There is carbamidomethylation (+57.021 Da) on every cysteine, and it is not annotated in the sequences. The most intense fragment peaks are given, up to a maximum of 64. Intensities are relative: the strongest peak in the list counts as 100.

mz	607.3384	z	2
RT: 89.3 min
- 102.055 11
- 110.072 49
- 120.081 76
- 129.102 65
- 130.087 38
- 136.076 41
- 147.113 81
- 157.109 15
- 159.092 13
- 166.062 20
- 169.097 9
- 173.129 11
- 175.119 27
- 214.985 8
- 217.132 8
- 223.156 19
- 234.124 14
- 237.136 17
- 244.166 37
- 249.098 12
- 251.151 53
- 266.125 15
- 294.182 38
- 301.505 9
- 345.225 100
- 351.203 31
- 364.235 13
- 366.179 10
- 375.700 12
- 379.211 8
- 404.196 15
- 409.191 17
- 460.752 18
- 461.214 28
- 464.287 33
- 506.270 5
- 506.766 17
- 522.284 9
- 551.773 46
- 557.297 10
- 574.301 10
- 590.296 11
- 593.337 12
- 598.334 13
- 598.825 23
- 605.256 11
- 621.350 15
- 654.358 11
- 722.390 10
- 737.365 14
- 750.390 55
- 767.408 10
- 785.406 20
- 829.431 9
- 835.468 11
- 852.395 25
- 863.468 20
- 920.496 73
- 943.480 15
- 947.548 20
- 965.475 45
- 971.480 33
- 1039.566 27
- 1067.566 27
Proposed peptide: RHDLVELGFK
How sure: 0.95
Formula: C55H88N16O15
Monoisotopic mass: 1212.6615 Da
Precursor mass error: +0.6 ppm
Observed mass: 1212.662 Da
Marked peaks: 147.113: y1; 294.182: y2; 351.203: y3; 464.287: y4; 409.191: b3; 522.284: b4; 621.350: b5; 750.390: b6; 375.700: b6++; 863.468: b7; 920.496: b8; 460.752: b8++; 1067.566: b9; 129.102: y1-H2O; 130.087: y1-NH3; 1039.566: y9-H2O; 598.334: prec-H2O++; 598.825: prec-NH3++; 366.179: int(HDL); 102.055: imm. E; 110.072: imm. H; 120.081: imm. F
Likely also present: LHLDYIGPCK (2+), giving 251.151: b2; 364.235: b3; 404.196: y3; 574.301: y5; 737.365: y6; 852.395: y7; 965.475: y8

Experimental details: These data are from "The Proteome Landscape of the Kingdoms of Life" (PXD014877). Conditions of this sample: organism: Gallus gallus; fraction: high-pH fraction 7. The peptides result from digestion with trypsin. The mass spectrometer used was Q Exactive, with HCD as the fragmentation method.